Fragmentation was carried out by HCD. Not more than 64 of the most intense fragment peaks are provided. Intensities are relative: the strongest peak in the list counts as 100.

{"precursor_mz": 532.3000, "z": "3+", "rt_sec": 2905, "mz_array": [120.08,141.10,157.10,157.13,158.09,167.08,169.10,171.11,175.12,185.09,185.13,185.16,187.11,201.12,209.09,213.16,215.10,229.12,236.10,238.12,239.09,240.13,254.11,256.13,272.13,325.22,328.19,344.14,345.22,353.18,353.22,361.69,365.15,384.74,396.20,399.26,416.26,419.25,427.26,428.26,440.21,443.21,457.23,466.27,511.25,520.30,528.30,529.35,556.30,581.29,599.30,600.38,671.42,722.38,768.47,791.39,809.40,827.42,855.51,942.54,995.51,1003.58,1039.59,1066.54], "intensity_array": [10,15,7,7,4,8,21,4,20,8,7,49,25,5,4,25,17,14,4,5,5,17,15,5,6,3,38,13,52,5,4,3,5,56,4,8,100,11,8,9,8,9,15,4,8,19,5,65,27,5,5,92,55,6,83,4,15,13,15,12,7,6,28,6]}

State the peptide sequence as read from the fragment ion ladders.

The precursor has m/z 532.3000 and charge 3+, which gives a neutral mass of 1593.878 Da.

For the y series, read from the C-terminus and start from water plus a proton (19.018):
y1 175.12: +156.10 = R
y3 345.22: +170.10 = maybe A + V, or G + L/I; order not shown
y4 416.26: +71.04 = A
y5 529.35: +113.09 = L/I
y6 600.38: +71.03 = A
y7 671.42: +71.04 = A
y8 768.47: +97.05 = P
y9 855.51: +87.04 = S
y10 942.54: +87.03 = S
y11 1039.59: +97.05 = P
The whole peptide (MH+) lies 555.30 above the last y ion, matching unidentified residues

Stepping through the b ions from the N-terminus, beginning from a proton (1.007):
b2 213.16: +212.15 = maybe L/I + V; order not shown
b3 328.19: +115.03 = D
b4 427.26: +99.07 = V
b5 556.30: +129.04 = E
b? 827.42: +271.12 = maybe D + R; order not shown
b? 995.51: +168.09 = maybe A + P; order not shown
b? 1066.54: +71.03 = A

Combined: [gap 212.15]DVEPSSPAALA[gap 170.10]R. These steps give only the mass of each gap. Mass does not tell L from I, so L stands for either.

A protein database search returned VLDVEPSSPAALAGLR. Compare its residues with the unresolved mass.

The gap of 212.15 is VL, calculated 212.152.
The gap of 170.10 is GL, calculated 170.106.
Peptide mass: 1593.873 Da (calculated).

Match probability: 99%
What each peak is: 175.12 -> y1; 345.22 -> y3; 416.26 -> y4; 529.35 -> y5; 600.38 -> y6; 671.42 -> y7; 768.47 -> y8; 384.74 -> y8++; 855.51 -> y9; 428.26 -> y9++; 942.54 -> y10; 1039.59 -> y11; 520.30 -> y11++; 213.16 -> b2; 328.19 -> b3; 427.26 -> b4; 556.30 -> b5; 827.42 -> b8; 995.51 -> b10; 1066.54 -> b11; 158.09 -> y1-NH3; 419.25 -> y9-H2O++; 722.38 -> b7-H2O; 809.40 -> b8-H2O; 185.16 -> a2; 399.26 -> a4; 528.30 -> a5; 141.10 -> int(PA-CO); 157.10 -> int(PS-CO); 157.13 -> int(AL-CO); 167.08 -> int(PS-H2O); 169.10 -> int(PA); 171.11 -> int(GL); 185.09 -> int(PS); 185.13 -> int(AL); 187.11 -> int(DV-CO); 201.12 -> int(LD-CO); 215.10 -> int(DV); 229.12 -> int(LD); 238.12 -> int(SPA-H2O); 240.13 -> int(PAA); 254.11 -> int(PSS-H2O); 256.13 -> int(SPA); 272.13 -> int(PSS); 344.14 -> int(DVE); 353.22 -> int(PAAL); 457.23 -> int(LDVE); 511.25 -> int(PSSPAA)